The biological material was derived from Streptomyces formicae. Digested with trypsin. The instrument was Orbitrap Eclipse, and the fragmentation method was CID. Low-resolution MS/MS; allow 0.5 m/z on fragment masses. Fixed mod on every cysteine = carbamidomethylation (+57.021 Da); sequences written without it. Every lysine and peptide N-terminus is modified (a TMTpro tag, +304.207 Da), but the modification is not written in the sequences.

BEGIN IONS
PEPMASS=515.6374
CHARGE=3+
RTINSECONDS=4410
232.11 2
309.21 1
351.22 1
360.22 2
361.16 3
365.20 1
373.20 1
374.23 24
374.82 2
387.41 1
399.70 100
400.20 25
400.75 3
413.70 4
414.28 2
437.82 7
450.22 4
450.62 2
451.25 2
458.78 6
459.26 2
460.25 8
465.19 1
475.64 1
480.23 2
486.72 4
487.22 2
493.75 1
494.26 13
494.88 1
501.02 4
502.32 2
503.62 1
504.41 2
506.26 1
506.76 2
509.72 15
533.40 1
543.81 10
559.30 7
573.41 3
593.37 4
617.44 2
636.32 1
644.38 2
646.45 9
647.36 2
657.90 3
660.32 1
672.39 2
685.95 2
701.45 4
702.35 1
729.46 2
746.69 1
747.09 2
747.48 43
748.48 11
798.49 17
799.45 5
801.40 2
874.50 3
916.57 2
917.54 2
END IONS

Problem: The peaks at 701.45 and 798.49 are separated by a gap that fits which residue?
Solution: The gap equals 97.04 and corresponds to proline (P), which has a residue mass of 97.05.

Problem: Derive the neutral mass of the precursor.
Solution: Neutral mass: 1543.890 Da; formula: (m/z − 1.00728) × 3.

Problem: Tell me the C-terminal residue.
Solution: Arginine, R.

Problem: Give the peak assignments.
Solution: {"573.41": "y5", "644.38": "y6", "701.45": "y7", "798.49": "y8", "399.70": "y8^2", "450.22": "y9^2", "646.45": "b3", "747.48": "b4", "374.23": "b4^2", "509.72": "parent-H2O^3", "647.36": "b3 M+1", "702.35": "y7 M+1", "748.48": "b4 M+1", "799.45": "y8 M+1"}

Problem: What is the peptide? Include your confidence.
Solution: VELTPGAADLVR
Estimated probability: 0.99

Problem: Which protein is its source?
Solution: UDP-glucose 4-epimerase (KY5_0767, A0A291Q2S5), residues 14 to 25.

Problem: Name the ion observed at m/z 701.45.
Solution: mz=701.45; ion=y7; description=the last 7 residues (GAADLVR), charge 1+

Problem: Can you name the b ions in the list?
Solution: b3 and b4.

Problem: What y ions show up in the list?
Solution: y5, y6, y7, y8 and y9.